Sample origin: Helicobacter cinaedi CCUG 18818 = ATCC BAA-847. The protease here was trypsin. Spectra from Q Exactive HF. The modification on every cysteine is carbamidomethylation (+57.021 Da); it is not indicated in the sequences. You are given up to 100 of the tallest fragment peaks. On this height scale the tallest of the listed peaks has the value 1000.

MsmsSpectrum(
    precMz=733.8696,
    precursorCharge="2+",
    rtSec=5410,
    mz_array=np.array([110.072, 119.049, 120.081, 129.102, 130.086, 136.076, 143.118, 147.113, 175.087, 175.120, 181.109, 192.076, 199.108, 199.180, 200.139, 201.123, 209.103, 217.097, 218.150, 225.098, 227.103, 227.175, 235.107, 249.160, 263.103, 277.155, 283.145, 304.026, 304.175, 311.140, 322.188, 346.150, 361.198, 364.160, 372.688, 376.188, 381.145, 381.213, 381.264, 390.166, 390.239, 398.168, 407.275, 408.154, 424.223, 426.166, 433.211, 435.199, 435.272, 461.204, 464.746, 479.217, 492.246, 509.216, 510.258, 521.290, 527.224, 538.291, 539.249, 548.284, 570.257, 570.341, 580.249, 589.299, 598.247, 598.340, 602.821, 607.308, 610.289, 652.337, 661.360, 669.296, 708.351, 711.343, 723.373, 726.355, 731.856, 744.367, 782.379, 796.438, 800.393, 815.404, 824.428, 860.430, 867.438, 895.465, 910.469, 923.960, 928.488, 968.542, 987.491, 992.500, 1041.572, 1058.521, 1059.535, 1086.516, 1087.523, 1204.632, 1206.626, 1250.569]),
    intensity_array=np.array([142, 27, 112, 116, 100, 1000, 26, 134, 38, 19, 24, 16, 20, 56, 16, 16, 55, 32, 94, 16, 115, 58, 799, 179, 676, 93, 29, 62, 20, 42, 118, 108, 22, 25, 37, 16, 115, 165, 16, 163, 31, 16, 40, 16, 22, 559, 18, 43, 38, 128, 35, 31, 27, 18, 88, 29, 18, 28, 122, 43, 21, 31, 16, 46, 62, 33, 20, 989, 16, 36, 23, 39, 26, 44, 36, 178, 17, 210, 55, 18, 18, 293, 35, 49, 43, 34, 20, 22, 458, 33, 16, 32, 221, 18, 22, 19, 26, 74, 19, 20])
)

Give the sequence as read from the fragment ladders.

The precursor appears at m/z 733.8696 with charge 2+; its neutral mass is 1465.725 Da.

Reading the y ions from the C-terminus, with water plus a proton (19.018) as the start:
y1 147.113: +128.095 = K
y2 218.150: +71.037 = A
y3 381.213: +163.063 = Y
y4 510.258: +129.045 = E
y5 607.308: +97.050 = P
y6 744.367: +137.059 = H
y7 815.404: +71.037 = A
y8 928.488: +113.084 = L/I
y9 1041.572: +113.084 = L/I
y10 1204.632: +163.060 = Y
Subtract the last y ion from the whole peptide (MH+): 262.10 = possibly D + F, or M + M

Start at 1.007 (a proton) and follow the b series from the N-terminus:
b2 263.103: +262.096 = possibly D + F, or M + M
b3 426.166: +163.063 = Y
b4 539.249: +113.083 = L/I
b5 652.337: +113.088 = L/I
b6 723.373: +71.036 = A
b7 860.430: +137.057 = H
b9 1086.516: +226.086 = possibly E + P
Interval from the last b ion to the full peptide (MH+ less H2O): 362.21 = a gap that this step does not resolve

Sequence with mass gaps: <gap 262.096>YLLAHPEYAK. L = Leu or Ile.

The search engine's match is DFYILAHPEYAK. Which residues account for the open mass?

262.096: DF, 262.095 by calculation
The peptide's calculated mass is 1465.724 Da.

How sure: firm, 99%
Explained peaks:
y1 147.113
y2 218.150
y3 381.213
y4 510.258
y5 607.308
y6 744.367
y6²⁺ 372.688
y7 815.404
y8 928.488
y8²⁺ 464.746
y9 1041.572
y9²⁺ 521.290
y10 1204.632
y10²⁺ 602.821
b2 263.103
b3 426.166
b4 539.249
b5 652.337
b6 723.373
b7 860.430
b9 1086.516
y1-H2O 129.102
y1-NH3 130.086
y2-H2O 200.139
y2-NH3 201.123
y4-H2O 492.246
y5-H2O 589.299
y6-H2O 726.355
y8-H2O 910.469
b3-H2O 408.154
a2 235.107
a3 398.168
AH-CO internal 181.109
PE-CO internal 199.108
IL-CO internal 199.180
AH internal 209.103
PE internal 227.103
IL internal 227.175
YI-CO internal 249.160
YI internal 277.155
FY-CO internal 283.145
FY internal 311.140
LAH internal 322.188
HPE-H2O internal 346.150
HPE internal 364.160
PEY internal 390.166
YIL internal 390.239
FYI internal 424.223
AHPE internal 435.199
ILAH internal 435.272
PEYA internal 461.204
HPEY internal 527.224
imm(H) 110.072
imm(F) 120.081
imm(Y) 136.076
b9+i 1087.523